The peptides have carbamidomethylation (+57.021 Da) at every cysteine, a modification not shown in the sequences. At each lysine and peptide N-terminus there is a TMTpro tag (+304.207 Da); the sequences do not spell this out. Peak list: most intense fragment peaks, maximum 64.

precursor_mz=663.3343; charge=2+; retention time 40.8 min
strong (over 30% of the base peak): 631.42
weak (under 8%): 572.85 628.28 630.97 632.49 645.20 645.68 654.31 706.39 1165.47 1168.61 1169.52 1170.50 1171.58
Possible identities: {"GACIGPM(ox)GSR": "possible, 60%", "none of these": "possible, 40%"}
Measured neutral mass: 1324.654 Da
Interpreted peaks: no ion series assigned

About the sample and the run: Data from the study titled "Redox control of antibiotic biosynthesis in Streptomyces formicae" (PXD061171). The specimen is from Streptomyces formicae. Sample details: material: whole-cell biomass; medium: SFM agar; time: 5 days growth. Proteins were subjected to digestion with trypsin. Acquisition details: instrument Orbitrap Eclipse, fragmentation CID. Fragment tolerance: 0.5 m/z.